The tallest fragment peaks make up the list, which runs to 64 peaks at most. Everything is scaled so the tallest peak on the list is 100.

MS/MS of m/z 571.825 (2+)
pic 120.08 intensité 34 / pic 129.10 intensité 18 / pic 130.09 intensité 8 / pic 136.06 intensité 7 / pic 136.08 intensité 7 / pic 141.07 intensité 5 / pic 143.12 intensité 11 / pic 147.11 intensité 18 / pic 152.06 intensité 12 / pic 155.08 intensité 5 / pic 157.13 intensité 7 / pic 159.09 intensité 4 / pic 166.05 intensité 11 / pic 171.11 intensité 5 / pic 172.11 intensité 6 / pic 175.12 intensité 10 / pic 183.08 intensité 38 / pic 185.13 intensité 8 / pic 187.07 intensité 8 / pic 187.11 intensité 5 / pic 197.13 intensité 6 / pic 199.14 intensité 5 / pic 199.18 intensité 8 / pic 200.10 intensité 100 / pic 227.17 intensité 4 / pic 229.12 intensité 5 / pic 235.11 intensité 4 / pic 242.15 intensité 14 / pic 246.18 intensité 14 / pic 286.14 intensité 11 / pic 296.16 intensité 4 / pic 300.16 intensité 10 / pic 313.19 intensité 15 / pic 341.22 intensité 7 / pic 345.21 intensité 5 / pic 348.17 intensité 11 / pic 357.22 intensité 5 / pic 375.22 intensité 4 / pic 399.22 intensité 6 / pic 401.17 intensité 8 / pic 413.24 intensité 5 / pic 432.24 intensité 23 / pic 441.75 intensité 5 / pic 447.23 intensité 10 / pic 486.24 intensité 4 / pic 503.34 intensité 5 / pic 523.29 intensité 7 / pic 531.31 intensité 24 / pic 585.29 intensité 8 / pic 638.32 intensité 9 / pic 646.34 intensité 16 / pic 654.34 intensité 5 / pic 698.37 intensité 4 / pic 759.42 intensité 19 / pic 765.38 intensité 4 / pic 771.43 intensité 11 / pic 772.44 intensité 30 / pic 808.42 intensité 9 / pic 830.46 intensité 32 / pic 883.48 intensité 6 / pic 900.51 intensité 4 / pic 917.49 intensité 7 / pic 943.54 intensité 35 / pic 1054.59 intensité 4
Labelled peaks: 147.11 y1 +K, 246.18 y2 +V, 375.22 y3 +E, 432.24 y4 +G, 531.31 y5 +V, 646.34 y6 +D, 759.42 y7 +L, 830.46 y8 +A, 943.54 y9 +L, 200.10 b2 +AQ, 313.19 b3 +L, 129.10 y1-18, 130.09 y1-17, 183.08 b2-17, 296.16 b3-17, 172.11 a2, 157.13 int. LA-28, 185.13 int. LA, 187.07 int. GE, 229.12 int. LD, 242.15 int. QL, 286.14 int. VGE, 300.16 int. ALD, 399.22 int. ALDV, 401.17 int. DVGE, 413.24 int. LALD
Candidate sequences:
  AQLALDVGEVK [0.99]
Calculated mass: 1141.6343 Da; Intensity explained: 60%; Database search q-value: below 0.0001; Precursor neutral mass: 1141.635 Da; Residues the ladder does not order: A1-Q2

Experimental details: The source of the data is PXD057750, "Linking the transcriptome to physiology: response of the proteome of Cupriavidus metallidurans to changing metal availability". The sample was sourced from Cupriavidus metallidurans CH34. Conditions of this sample: medium: Tris-buffered mineral salt medium with sodium gluconate. The sample was digested using trypsin. Acquisition: HCD on Orbitrap Exploris 480.